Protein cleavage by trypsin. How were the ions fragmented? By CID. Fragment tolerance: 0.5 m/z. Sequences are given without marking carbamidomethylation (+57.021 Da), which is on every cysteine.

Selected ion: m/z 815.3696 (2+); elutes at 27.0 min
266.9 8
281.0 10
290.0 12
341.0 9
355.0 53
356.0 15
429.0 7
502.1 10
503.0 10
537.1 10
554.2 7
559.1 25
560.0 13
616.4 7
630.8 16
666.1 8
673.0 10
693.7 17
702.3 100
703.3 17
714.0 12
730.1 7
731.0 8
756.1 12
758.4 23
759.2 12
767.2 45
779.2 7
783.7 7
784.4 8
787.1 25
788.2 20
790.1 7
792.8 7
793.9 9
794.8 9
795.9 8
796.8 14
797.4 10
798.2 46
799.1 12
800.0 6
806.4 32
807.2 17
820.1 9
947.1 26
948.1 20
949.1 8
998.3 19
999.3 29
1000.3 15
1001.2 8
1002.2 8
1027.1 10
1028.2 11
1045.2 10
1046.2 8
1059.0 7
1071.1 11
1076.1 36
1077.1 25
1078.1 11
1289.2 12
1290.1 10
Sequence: IINGGVECGGNGPDDR (very strong, 99%)
Modified residues: only the fixed ones
Formula: C64H104N22O26S
Mass error: +2.1 ppm
Share of listed intensity explained: 41%
Measured neutral mass: 1628.725 Da
Cleavage: one end was not made by the enzyme
Labelled peaks:
702.3: y14++
1076.1: y10
806.4: p-H2O++
947.1: y9
559.1: y5
787.1: y8
1077.1: y10 M+1
948.1: y9 M+1
560.0: y5 M+1
1289.2: y13
290.0: y2
1071.1: b11
502.1: y4
537.1: b6-NH3
673.0: y6
1290.1: y13 M+1
341.0: b3
666.1: b7-NH3
554.2: b6
1059.0: y10-NH3
730.1: y7
616.4: y12++